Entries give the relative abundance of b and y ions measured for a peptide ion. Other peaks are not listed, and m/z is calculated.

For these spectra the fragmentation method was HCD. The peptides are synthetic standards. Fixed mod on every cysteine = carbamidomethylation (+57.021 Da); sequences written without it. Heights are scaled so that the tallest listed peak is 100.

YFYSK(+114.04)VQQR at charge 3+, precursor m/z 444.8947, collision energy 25
175.12	14	y1
265.66	3	y4(2+)
303.18	25	y2
311.14	45	b2
386.72	16	y5(2+)
430.24	40	y6(2+)
431.24	81	y3
474.20	4	b3
511.77	100	y7(2+)
530.30	63	y4
585.31	38	y8(2+)
772.44	13	y5
859.47	33	y6

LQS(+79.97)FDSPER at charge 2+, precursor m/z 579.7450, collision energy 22
175.12	8	y1
242.15	78	b2
304.16	2	y2
401.21	27	y3
409.15	17	b3
488.25	39	y4
523.20	40	y8(2+)
556.22	2	b4
603.27	33	y5
671.24	19	b5
750.34	27	y6
758.28	6	b6
917.34	100	y7
984.37	3	b8
1045.40	2	y8

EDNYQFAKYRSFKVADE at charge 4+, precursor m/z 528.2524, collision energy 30
148.06	49	y1
245.08	15	b2
263.09	29	y2
334.12	8	y3
359.12	3	b3
414.89	5	y10(3+)
433.19	3	y4
438.57	20	y11(3+)
476.25	8	y8(2+)
487.59	74	y12(3+)
530.28	46	y13(3+)
557.78	37	y9(2+)
561.29	5	y5
584.63	100	y14(3+)
621.83	26	y10(2+)
622.64	60	y15(3+)
654.98	6	b16(3+)
657.35	60	y11(2+)
660.99	32	y16(3+)
730.88	66	y12(2+)
794.91	20	y13(2+)
876.44	6	y14(2+)

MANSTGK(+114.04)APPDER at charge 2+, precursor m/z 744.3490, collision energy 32
175.12	7	y1
203.08	8	b2
304.16	46	y2
317.13	13	b3
419.19	6	y3
516.24	12	y4
613.29	100	y5
684.33	43	y6
804.37	6	b7
875.40	10	b8
926.47	8	y7
983.49	43	y8
1084.54	23	y9
1171.57	14	y10
1285.61	6	y11

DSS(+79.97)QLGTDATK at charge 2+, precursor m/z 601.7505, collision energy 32
147.11	13	y1
203.07	12	b2
248.16	11	y2
319.20	13	y3
370.06	2	b3
417.22	1	y8(2+)
434.22	11	y4
498.12	2	b4
535.27	11	y5
592.29	100	y6
705.38	52	y7
833.44	5	y8
1000.43	4	y9

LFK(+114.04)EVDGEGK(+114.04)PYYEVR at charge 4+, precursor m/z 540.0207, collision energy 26
175.12	5	y1
252.15	2	b3(2+)
261.16	14	b2
274.19	13	y2
283.65	4	y4(2+)
316.67	3	b4(2+)
366.21	3	b5(2+)
403.23	24	y3
413.71	34	y6(2+)
423.72	7	b6(2+)
476.22	1	y11(3+)
503.30	5	b3
516.75	1	b8(2+)
531.26	3	b12(3+)
534.78	4	y7(2+)
563.29	14	y8(2+)
566.29	40	y4
627.81	4	y9(2+)
632.34	13	b4
632.97	12	y14(3+)
656.32	19	y10(2+)
666.33	7	b10(2+)
682.00	11	y15(3+)
713.83	18	y11(2+)
729.36	14	y5
731.41	8	b5
763.37	3	y12(2+)
796.39	3	b12(2+)
826.41	100	y6
846.44	8	b6
903.46	3	b7
1089.52	2	b9
1125.57	2	y8

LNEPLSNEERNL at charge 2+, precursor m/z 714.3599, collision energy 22
228.13	33	b2
357.18	57	b3
402.25	5	y3
531.29	10	y4
536.28	57	y9(2+)
567.31	10	b5
591.79	10	b10(2+)
600.80	33	y10(2+)
648.81	19	b11(2+)
657.82	10	y11(2+)
660.33	10	y5
774.37	10	y6
861.41	24	y7
974.49	5	y8
1071.54	100	y9
1182.57	5	b10
1200.59	19	y10

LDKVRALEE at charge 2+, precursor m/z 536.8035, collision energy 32
148.06	50	y1
229.12	25	b2
277.10	9	y2
342.21	7	b6(2+)
357.21	4	b3
398.76	10	b7(2+)
422.75	73	y7(2+)
456.28	11	b4
461.22	3	y4
463.28	32	b8(2+)
480.26	64	y8(2+)
612.38	11	b5
617.33	52	y5
683.42	23	b6
716.39	100	y6
796.50	43	b7
844.49	87	y7
925.55	34	b8
959.52	81	y8

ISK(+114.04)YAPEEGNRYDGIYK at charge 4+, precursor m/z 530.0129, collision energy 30
147.11	12	y1
201.12	5	b2
310.18	18	y2
339.18	2	b5(2+)
387.71	1	b6(2+)
443.26	2	b3
480.28	9	y4
480.90	53	y12(3+)
543.27	13	y9(2+)
595.31	1	y5
606.32	4	b4
607.79	27	y10(2+)
639.64	4	y15(3+)
668.65	6	y16(3+)
672.31	35	y11(2+)
677.36	12	b5
720.84	100	y12(2+)
756.36	13	y13(2+)
837.89	19	y14(2+)
1085.54	2	y9

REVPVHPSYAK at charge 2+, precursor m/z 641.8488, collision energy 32
147.11	12	y1
218.15	10	y2
286.15	3	b2
359.70	29	b6(2+)
381.21	14	y3
385.22	9	b3
408.23	3	b7(2+)
451.75	22	b8(2+)
468.25	7	y4
533.28	17	b9(2+)
565.30	72	y5
568.80	35	b10(2+)
581.34	27	b5
702.36	6	y6
718.40	100	b6
815.45	1	b7
898.48	7	y8
902.48	3	b8
997.55	2	y9
1065.55	4	b9
1126.59	2	y10
1136.58	4	b10

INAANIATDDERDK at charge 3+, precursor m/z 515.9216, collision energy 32
147.11	4	y1
228.13	53	b2
262.14	2	y2
274.15	3	y4(2+)
299.17	24	b3
331.66	4	y5(2+)
370.21	14	b4
389.17	3	y6(2+)
418.24	7	y3
439.70	10	y7(2+)
475.21	25	y8(2+)
484.25	18	b5
531.76	16	y9(2+)
547.28	28	y4
588.78	33	y10(2+)
597.34	6	b6
624.30	34	y11(2+)
642.81	1	b12(2+)
659.82	53	y12(2+)
662.31	21	y5
700.33	4	b13(2+)
716.84	54	y13(2+)
777.34	24	y6
878.39	64	y7
949.42	100	y8
1062.51	17	y9
1176.55	14	y10
1247.59	7	y11